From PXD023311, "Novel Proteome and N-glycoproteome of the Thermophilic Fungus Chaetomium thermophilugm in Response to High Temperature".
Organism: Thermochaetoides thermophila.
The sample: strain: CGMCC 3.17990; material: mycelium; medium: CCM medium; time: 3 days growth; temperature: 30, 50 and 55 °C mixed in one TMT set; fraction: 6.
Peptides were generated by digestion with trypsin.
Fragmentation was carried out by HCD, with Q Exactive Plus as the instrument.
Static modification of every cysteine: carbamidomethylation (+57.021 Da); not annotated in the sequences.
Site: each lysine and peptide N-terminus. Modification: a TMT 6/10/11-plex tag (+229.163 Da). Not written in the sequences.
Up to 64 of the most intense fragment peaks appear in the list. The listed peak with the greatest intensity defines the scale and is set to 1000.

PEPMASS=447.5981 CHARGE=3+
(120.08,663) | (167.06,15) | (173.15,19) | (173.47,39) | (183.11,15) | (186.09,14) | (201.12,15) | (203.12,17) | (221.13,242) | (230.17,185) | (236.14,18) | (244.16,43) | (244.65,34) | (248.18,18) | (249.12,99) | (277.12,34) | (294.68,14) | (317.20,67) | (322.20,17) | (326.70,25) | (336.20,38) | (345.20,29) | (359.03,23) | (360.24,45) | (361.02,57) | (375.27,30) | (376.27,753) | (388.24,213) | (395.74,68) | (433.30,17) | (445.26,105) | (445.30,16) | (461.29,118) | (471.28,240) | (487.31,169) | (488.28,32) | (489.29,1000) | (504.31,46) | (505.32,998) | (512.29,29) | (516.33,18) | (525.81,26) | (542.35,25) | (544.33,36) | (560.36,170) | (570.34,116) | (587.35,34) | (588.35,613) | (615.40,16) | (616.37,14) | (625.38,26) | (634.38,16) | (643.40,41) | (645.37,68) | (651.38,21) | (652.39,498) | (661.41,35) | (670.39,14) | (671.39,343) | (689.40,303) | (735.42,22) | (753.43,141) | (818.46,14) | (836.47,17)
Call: SATVTFEK, 99%
Modifications: only the fixed ones; Calculated mass: 1339.7753 Da; Precursor mass error: -2.1 ppm; Cleavages seen: 7 of 7; Observed mass: 1339.772 Da
Peak labels: 376.27 [y1+] | 505.32 [y2+] | 652.39 [y3+] | 326.70 [y3++] | 753.43 [y4+] | 317.20 [b1+] | 388.24 [b2+] | 489.29 [b3+] | 588.35 [b4+] | 689.40 [b5+] | 836.47 [b6+] | 487.31 [y2-H2O+] | 244.16 [y2-H2O++] | 634.38 [y3-H2O+] | 735.42 [y4-H2O+] | 471.28 [b3-H2O+] | 570.34 [b4-H2O+] | 671.39 [b5-H2O+] | 818.46 [b6-H2O+] | 360.24 [a2+] | 461.29 [a3+] | 560.36 [a4+] | 661.41 [a5+] | 183.11 [internal TV-H2O] | 201.12 [internal TV] | 221.13 [internal TF-CO] | 249.12 [internal TF] | 277.12 [internal FE] | 120.08 [immonium F] | 230.17 [tag ion]